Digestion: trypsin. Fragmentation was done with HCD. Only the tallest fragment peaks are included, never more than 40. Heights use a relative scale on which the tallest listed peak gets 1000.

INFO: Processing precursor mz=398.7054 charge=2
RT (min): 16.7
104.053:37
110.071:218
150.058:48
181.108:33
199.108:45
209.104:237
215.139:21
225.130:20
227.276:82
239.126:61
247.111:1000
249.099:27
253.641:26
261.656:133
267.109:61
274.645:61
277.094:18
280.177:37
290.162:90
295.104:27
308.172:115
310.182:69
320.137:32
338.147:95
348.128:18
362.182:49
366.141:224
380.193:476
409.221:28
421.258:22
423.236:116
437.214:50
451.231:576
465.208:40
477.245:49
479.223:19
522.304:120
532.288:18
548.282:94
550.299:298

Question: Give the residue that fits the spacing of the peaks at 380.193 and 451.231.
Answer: Peak-to-peak difference 71.038; matches alanine (A), residue mass 71.037.

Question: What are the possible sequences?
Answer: LEHAVPM (85%)

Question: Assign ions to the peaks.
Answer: 104.053 (Imm-M); 110.071 (Imm-H); 150.058 (y1); 181.108 (internal-HA-CO); 209.104 (internal-HA); 215.139 (a2); 247.111 (y2); 249.099 (internal-EH-H2O); 267.109 (internal-EH); 308.172 (internal-HAV); 320.137 (internal-EHA-H2O); 338.147 (internal-EHA); 362.182 (b3-H2O); 380.193 (b3); 423.236 (a4); 437.214 (internal-EHAV); 451.231 (b4); 522.304 (a5); 532.288 (b5-H2O); 550.299 (b5)

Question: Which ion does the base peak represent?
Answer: The peak at m/z 247.111 belongs to y2, i.e. the last 2 residues (PM), charge 1+.